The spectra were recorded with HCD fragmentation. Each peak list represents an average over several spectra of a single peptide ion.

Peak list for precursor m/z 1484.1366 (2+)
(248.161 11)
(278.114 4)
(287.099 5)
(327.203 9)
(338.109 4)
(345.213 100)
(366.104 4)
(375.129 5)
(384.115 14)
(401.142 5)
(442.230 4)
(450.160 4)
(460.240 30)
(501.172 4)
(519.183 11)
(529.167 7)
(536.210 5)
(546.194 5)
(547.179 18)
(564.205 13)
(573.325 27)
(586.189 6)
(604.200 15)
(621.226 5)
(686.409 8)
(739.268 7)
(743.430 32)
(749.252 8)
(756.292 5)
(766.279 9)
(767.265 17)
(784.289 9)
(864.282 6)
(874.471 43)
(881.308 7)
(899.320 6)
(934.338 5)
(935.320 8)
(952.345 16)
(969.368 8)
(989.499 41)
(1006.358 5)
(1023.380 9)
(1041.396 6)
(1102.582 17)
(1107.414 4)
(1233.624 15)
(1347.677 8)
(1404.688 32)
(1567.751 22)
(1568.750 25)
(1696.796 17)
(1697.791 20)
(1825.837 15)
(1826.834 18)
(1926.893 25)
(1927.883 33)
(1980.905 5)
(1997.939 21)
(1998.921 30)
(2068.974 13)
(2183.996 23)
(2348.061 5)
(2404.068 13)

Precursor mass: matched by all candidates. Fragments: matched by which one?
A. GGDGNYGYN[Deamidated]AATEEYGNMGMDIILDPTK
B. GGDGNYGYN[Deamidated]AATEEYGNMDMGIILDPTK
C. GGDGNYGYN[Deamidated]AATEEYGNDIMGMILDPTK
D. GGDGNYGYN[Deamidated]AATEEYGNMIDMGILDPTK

Answer: D
Matched b and y ions per candidate: 24 for A, 24 for B, 24 for C and 26 for D.

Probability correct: 0.99
What each peak is: 345.213 (y3), 874.471 (y8), 989.499 (y9), 1927.883 (y17 13C), 1404.688 (y13), 743.430 (y7), 460.240 (y4), 573.325 (y5), 1568.750 (y14 13C), 1926.893 (y17), 2183.996 (y20), 1567.751 (y14), 1697.791 (y15 13C), 547.179 (b6-NH3), 1826.834 (y16 13C), 1102.582 (y10), 767.265 (b8-NH3), 1696.796 (y15), 952.345 (b10-H2O), 604.200 (b7-NH3), 1233.624 (y11), 1825.837 (y16), 384.115 (b5-NH3), 2068.974 (y19), 2404.068 (y22), 564.205 (b6), 248.161 (y2), 784.289 (b8), 766.279 (b8-H2O), 327.203 (y3-H2O), 1023.380 (b11-H2O), 1347.677 (y12), 686.409 (y6), 881.308 (b9-H2O), 1041.396 (b11), 899.320 (b9), 621.226 (b7), 401.142 (b5), 536.210 (a6), 287.099 (b4), 756.292 (a8), 546.194 (b6-H2O), 1980.905 (y18-NH3), 278.114 (internal-NY), 442.230 (y4-H2O), 450.160 (internal-DGNY)